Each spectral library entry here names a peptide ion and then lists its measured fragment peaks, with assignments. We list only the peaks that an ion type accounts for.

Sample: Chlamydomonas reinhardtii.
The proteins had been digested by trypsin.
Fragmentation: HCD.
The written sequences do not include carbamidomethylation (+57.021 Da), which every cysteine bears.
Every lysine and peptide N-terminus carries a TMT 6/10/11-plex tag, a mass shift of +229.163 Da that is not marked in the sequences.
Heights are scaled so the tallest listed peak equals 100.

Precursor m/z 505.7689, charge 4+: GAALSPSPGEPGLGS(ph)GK
155.08 63 int(PG)
157.10 20 int(SP-CO)
167.08 6 int(SP-H2O)
185.09 13 int(SP)
217.15 3 y2++
230.17 43 tag ion
268.16 4 int(PGL)
280.17 92 y4-H3PO4++
284.12 46 int(PGE)
287.19 5 b1+
330.23 4 a2+
336.71 3 y5-H3PO4++
358.23 25 b2+
371.16 4 int(SPGE)
376.27 34 y1+
401.27 13 a3+
413.75 41 y7-H3PO4++
429.26 100 b3+
433.30 39 y2+
438.20 12 int(PGEPG)
462.74 4 y7++
468.21 4 int(PSPGE)
502.31 21 y3-H3PO4+
514.35 17 a4+
542.35 75 b4+
559.34 100 y4-H3PO4+
601.39 12 a5+
611.37 35 b5-H2O+
629.38 78 b5+
672.42 13 y5-H3PO4+
729.44 17 y6-H3PO4+
795.45 4 b7-H2O+
813.46 17 b7+
826.50 24 y7-H3PO4+
Posterior probability: 99%